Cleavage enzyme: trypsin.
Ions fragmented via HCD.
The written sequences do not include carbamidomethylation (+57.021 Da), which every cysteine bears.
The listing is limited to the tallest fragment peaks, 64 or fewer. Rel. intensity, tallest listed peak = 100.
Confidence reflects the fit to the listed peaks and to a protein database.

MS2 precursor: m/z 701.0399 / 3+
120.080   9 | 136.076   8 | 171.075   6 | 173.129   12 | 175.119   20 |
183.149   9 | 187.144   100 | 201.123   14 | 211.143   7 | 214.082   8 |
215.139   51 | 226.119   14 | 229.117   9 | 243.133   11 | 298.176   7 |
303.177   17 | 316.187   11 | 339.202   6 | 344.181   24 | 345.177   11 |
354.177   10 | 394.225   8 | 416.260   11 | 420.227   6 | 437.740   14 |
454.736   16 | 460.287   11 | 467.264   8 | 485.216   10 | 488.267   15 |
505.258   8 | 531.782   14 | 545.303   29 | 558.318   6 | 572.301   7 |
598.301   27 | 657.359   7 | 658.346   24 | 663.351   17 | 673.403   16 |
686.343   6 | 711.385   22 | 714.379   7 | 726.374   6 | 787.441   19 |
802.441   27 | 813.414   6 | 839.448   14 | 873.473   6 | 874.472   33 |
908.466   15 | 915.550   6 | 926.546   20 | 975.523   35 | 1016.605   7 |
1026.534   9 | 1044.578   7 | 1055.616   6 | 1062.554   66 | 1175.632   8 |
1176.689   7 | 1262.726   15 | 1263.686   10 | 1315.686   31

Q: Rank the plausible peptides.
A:
1) LPQQMLQSLSTSK(gg)ELQR	99%

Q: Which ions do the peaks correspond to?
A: 175.12 = y1 | 303.18 = y2 | 416.26 = y3 | 545.30 = y4 | 787.44 = y5 | 394.23 = y5²⁺ | 874.47 = y6 | 437.74 = y6²⁺ | 975.52 = y7 | 488.27 = y7²⁺ | 1062.55 = y8 | 531.78 = y8²⁺ | 1175.63 = y9 | 663.35 = y16³⁺ | 211.14 = b2 | 339.20 = b3 | 467.26 = b4 | 598.30 = b5 | 711.39 = b6 | 839.45 = b7 | 908.47 = b8-H2O | 183.15 = a2 | 173.13 = SL-CO internal | 201.12 = SL internal | 215.14 = EL-CO internal | 226.12 = PQ internal | 243.13 = EL internal | 354.18 = PQQ internal | 485.22 = PQQM internal | 572.30 = SK(gg)EL internal